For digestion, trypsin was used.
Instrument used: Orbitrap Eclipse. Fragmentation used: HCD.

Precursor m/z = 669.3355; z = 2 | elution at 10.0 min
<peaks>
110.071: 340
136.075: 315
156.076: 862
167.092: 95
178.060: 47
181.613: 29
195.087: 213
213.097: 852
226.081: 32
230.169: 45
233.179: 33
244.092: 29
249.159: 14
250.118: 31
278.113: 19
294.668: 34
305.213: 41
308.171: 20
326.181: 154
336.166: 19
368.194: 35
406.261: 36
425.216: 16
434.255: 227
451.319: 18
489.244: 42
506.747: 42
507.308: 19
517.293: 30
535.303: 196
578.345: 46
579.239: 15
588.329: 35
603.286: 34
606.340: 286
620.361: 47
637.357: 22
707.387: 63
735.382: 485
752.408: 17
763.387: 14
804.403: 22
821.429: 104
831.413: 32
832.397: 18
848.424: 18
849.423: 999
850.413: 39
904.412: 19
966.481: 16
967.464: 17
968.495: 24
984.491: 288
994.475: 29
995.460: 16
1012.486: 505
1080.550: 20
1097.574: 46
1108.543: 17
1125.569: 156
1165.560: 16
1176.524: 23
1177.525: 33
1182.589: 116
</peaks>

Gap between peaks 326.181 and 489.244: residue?
Measured gap 163.063 versus residue mass 163.063: a match to tyrosine (Y).

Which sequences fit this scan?
[+304.2071]-ETAENYLGH, probability 99%

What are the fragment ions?
110.071 H immonium | 136.075 Y immonium | 156.076 y1 | 195.087 y2-H2O | 213.097 y2 | 226.081 internal EN-H2O | 244.092 internal EN | 250.118 internal NY-CO | 278.113 internal NY | 305.213 intact tag | 308.171 y3-H2O | 326.181 y3 | 406.261 a1 | 434.255 b1 | 489.244 y4 | 507.308 a2 | 517.293 b2-H2O | 535.303 b2 | 578.345 a3 | 588.329 b3-H2O | 603.286 y5 | 606.340 b3 | 707.387 a4 | 735.382 b4 | 821.429 a5 | 831.413 b5-H2O | 832.397 b5-NH3 | 849.423 b5 | 904.412 y8 | 984.491 a6 | 994.475 b6-H2O | 995.460 b6-NH3 | 1012.486 b6 | 1097.574 a7 | 1108.543 b7-NH3 | 1125.569 b7 | 1165.560 b8-NH3 | 1182.589 b8